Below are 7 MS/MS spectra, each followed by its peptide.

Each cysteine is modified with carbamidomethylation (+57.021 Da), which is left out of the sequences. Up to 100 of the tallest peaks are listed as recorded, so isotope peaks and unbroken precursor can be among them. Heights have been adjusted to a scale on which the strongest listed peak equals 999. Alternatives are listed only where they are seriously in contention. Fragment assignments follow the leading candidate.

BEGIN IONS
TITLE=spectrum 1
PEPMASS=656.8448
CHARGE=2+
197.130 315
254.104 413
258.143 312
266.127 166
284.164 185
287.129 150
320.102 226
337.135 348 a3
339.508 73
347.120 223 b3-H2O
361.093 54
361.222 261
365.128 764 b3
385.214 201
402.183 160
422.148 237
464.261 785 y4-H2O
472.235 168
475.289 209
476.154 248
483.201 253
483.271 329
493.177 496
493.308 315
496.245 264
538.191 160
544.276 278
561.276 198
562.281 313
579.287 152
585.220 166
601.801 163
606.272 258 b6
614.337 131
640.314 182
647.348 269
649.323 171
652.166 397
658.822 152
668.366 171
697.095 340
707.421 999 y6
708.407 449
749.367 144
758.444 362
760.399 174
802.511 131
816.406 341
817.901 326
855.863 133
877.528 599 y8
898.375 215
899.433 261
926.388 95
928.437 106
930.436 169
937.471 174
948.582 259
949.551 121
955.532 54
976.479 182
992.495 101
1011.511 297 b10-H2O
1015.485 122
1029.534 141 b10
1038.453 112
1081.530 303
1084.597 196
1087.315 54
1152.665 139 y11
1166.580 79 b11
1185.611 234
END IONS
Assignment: CGFAGLPKPTHK 0.99

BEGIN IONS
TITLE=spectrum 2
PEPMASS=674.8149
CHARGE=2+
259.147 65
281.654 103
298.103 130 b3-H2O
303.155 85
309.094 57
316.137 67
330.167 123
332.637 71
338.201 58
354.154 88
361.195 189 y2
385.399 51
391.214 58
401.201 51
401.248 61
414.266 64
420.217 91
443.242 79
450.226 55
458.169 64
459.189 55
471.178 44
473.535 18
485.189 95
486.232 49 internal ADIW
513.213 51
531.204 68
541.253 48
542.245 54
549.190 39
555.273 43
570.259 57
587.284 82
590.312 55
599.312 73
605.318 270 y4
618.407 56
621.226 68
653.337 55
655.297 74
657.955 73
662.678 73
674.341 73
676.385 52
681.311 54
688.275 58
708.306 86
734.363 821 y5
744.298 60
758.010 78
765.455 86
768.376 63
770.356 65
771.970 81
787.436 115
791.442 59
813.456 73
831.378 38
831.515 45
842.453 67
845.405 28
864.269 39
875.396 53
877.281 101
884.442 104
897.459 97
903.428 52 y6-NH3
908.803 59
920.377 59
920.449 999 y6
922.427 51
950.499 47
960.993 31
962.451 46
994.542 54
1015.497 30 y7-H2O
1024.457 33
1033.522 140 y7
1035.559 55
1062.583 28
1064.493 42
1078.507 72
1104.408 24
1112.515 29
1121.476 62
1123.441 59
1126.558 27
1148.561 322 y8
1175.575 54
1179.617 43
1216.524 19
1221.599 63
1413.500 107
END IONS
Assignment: EADIWEMLWR 0.99

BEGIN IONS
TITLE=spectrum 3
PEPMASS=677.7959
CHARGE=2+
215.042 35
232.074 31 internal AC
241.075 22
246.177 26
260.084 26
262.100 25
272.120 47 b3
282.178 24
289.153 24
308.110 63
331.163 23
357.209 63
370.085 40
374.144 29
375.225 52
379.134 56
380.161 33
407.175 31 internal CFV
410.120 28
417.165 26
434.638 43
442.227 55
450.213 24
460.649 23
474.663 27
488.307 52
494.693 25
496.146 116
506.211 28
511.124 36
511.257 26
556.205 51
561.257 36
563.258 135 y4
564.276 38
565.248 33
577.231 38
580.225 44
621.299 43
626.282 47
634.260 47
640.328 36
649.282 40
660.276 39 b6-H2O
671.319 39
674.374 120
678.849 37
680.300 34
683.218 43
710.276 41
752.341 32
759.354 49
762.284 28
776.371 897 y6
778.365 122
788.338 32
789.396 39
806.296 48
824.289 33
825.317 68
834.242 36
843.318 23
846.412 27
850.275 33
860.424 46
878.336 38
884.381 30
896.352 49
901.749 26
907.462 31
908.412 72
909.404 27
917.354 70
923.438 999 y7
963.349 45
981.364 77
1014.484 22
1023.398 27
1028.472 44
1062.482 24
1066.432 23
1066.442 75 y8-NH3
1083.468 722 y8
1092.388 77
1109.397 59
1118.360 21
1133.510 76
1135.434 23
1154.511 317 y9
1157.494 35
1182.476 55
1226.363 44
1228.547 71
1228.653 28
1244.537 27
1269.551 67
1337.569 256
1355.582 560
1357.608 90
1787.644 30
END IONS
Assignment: AEACFVNCVER 0.99

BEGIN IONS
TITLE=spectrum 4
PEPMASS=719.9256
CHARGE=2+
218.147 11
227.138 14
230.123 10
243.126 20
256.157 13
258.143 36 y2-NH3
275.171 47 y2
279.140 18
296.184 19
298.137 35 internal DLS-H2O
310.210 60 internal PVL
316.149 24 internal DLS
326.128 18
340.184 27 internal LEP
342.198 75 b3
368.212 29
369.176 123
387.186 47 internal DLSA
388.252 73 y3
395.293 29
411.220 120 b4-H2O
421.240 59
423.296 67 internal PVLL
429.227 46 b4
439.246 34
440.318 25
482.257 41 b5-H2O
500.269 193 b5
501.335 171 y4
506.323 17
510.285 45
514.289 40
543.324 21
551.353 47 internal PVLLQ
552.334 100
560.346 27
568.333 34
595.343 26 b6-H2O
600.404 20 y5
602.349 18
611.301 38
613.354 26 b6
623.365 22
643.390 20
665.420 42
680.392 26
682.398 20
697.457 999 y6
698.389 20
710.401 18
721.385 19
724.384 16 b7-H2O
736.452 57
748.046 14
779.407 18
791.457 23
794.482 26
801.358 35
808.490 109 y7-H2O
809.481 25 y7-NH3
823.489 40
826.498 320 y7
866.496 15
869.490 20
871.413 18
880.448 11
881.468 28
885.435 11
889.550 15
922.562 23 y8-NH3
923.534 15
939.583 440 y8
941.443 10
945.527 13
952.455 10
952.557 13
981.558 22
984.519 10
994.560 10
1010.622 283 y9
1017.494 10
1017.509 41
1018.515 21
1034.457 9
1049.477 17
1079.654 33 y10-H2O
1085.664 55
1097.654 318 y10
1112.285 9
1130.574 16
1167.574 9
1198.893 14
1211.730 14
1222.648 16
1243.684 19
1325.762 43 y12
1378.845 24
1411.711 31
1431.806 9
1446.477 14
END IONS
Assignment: LDLSALEPVLLQK 0.99

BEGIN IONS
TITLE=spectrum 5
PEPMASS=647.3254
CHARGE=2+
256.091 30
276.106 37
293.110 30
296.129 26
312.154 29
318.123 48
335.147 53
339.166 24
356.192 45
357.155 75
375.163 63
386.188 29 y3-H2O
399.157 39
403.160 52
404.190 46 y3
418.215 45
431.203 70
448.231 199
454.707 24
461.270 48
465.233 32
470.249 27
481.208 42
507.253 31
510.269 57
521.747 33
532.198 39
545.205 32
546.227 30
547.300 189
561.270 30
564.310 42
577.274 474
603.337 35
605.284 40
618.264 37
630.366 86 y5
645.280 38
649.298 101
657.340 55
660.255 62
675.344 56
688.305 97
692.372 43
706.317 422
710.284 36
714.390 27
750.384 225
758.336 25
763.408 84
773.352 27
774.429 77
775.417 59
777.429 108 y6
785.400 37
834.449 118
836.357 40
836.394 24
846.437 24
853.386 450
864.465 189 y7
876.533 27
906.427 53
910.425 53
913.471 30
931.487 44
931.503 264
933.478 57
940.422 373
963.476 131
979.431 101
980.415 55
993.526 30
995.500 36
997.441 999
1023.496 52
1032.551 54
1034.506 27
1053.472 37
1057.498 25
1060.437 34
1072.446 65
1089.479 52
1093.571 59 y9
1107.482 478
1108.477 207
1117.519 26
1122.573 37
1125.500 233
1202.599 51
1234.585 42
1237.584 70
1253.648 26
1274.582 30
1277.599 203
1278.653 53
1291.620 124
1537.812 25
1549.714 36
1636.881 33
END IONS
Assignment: EATQSFLICPK 0.90

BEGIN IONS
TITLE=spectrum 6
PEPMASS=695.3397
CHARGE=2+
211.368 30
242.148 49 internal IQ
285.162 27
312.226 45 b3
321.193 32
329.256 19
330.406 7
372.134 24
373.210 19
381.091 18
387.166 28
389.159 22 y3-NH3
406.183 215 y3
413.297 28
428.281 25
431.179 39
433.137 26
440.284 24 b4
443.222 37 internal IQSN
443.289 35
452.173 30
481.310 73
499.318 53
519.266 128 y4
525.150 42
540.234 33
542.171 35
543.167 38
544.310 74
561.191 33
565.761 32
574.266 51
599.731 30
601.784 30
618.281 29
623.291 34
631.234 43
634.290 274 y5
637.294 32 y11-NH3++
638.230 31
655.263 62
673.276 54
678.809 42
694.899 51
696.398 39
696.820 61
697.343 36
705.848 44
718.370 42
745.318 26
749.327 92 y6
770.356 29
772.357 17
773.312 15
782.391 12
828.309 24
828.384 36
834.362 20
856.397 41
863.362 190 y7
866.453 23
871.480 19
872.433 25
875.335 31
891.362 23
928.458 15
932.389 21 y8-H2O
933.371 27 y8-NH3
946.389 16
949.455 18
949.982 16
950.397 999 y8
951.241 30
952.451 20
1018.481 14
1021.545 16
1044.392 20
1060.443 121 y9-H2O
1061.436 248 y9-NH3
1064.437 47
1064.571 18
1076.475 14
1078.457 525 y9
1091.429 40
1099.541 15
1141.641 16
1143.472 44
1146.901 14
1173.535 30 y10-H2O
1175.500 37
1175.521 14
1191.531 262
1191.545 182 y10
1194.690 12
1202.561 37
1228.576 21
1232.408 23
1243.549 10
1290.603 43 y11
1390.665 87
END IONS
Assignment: VVIQSNDDIACR 0.99

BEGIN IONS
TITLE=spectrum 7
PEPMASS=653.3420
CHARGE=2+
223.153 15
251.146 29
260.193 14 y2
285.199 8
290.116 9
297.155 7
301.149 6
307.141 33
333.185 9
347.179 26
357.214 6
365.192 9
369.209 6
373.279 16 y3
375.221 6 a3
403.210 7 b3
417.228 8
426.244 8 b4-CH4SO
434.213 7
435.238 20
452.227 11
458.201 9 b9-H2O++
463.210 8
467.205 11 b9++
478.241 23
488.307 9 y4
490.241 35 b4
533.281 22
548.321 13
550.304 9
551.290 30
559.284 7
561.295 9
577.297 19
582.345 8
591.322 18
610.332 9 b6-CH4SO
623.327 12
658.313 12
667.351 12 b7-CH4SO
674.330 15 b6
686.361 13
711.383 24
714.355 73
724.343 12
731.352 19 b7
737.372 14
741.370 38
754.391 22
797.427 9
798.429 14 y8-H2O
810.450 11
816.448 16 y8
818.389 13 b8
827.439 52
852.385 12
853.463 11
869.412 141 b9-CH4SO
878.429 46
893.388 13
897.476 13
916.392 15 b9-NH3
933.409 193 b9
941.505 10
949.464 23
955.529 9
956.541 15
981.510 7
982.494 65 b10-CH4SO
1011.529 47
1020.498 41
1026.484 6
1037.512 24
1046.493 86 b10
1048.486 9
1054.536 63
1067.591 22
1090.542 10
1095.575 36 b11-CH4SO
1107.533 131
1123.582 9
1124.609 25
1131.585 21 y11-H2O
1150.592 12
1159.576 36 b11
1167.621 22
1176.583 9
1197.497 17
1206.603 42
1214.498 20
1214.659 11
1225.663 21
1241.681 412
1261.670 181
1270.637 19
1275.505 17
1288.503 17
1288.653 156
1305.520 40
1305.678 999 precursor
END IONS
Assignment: RM[+15.9949]VSPSGSDLLK 0.90

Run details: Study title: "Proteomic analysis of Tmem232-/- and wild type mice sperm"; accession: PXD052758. This one is from Mus musculus. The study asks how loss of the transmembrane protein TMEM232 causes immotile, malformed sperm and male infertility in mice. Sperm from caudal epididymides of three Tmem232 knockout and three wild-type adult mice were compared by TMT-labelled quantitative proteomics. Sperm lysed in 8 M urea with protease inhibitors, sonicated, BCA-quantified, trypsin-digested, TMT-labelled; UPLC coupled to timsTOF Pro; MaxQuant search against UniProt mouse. The enzyme used for digestion was trypsin. Spectra from timsTOF Pro. Multiply charged fragments may be listed at their singly charged m/z, since the data were charge-deconvoluted.